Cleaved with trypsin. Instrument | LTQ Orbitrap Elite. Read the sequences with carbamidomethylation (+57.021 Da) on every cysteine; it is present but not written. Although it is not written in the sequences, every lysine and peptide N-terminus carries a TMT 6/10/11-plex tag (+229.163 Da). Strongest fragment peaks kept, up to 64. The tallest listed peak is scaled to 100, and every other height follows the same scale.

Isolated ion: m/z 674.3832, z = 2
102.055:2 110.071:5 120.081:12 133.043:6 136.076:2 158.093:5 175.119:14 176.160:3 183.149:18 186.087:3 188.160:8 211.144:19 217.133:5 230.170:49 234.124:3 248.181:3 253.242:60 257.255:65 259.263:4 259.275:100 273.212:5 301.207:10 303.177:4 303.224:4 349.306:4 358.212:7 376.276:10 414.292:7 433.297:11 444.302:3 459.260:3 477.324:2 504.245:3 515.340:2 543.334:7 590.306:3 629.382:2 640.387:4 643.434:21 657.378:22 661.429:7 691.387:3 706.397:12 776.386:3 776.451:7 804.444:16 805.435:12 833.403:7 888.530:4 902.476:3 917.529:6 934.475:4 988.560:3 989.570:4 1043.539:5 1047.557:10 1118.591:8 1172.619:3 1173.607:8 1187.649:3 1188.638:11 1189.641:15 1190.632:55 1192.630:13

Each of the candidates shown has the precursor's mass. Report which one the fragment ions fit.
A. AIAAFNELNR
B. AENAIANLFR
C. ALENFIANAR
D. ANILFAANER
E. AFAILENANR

Answer: C
Matched ions (b and y): 5 for A, 3 for B, 12 for C, 3 for D and 4 for E.

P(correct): 99%
Identified fragments:
230.170 cleaved tag
657.378 b4+
804.444 b5+
175.119 y1+
805.435 y7+
120.081 F immonium
301.207 b1+
1047.557 y9+
776.451 a5+
414.292 b2+
543.334 b3+
917.529 b6+
273.212 a1+
158.093 y1-NH3+
934.475 y8+
691.387 y6+
988.560 b7+
629.382 a4+
102.055 E immonium
515.340 a3+